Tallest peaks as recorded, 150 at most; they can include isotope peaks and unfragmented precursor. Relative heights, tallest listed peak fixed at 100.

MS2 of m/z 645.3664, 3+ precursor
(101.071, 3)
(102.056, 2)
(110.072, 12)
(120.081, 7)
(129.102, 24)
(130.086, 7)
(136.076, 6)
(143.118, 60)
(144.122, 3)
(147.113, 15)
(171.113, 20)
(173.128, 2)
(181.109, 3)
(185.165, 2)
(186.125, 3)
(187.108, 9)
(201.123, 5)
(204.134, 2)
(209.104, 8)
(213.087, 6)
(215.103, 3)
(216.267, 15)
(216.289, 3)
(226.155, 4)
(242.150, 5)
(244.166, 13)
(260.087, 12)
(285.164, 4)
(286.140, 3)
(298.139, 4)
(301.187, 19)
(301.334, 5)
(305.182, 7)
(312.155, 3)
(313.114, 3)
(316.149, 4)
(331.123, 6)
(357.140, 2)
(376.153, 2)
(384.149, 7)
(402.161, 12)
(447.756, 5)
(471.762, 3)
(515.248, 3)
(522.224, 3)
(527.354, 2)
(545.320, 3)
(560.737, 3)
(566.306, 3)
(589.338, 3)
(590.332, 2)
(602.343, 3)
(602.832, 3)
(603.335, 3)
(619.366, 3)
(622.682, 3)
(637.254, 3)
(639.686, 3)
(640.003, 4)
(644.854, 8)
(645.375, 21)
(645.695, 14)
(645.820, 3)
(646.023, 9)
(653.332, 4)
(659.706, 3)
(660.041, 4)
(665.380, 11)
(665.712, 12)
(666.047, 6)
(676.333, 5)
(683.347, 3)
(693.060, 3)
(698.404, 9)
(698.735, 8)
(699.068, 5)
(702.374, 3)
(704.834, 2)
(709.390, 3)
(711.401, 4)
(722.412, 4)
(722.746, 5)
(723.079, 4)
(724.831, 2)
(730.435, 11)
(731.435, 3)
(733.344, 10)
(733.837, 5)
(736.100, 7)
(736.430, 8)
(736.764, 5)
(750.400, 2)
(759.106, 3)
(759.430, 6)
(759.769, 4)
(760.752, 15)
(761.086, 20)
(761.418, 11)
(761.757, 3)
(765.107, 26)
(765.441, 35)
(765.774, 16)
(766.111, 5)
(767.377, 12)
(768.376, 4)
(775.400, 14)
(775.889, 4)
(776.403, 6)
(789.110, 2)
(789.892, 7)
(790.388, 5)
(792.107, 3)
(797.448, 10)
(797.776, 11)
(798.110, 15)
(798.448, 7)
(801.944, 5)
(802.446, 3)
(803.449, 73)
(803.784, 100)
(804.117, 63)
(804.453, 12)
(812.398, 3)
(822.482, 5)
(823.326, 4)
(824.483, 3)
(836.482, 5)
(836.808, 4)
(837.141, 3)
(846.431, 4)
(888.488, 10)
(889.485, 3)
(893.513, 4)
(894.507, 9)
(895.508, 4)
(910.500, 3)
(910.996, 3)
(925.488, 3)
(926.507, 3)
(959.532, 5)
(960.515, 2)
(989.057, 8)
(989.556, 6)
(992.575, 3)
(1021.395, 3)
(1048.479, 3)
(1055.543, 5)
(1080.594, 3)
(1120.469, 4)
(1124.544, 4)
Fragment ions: [(147.113, "y1 +K"), (305.182, "y3 +SA"), (822.482, "y7"), (893.513, "y8 +A"), (992.575, "y9 +V"), (602.832, "y11^2 +PD"), (285.164, "b2 +QR"), (545.320, "b4 +FI"), (602.343, "b5 +G"), (730.435, "b6 +K"), (471.762, "b8^2 +PD"), (702.374, "b12^2"), (129.102, "y1-18"), (130.086, "y1-17"), (201.123, "y2-17"), (925.488, "b8-17"), (750.400, "b13-17^2"), (101.071, "a1"), (639.686, "prec-17^3"), (120.081, "F immonium"), (136.076, "Y immonium"), (603.335, "y11^2 isotope"), (731.435, "b6 isotope")]
Candidates:
#1 QRFIGKPDVAYQLISAK [strong, 90%]
PTMs: none
Theoretical neutral mass: 1933.0785 Da
Mass error: -0.6 ppm
Explained intensity: 11%
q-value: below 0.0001
Taxon: Mus musculus
Neutral mass: 1933.077 Da
Order not fixed by the main ion series: Q1-R2, F3-I4, P7-D8, Y11-Q12, S15-A16

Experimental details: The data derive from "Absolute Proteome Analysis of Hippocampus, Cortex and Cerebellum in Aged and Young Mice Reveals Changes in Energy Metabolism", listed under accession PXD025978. The sample analysed here came from Mus musculus. Recorded for this sample: strain: C57BL/10J; extract: SDS lysate, MED FASP LysC and trypsin digest. The proteins underwent trypsin digestion. Acquisition details: instrument Q Exactive HF, fragmentation HCD.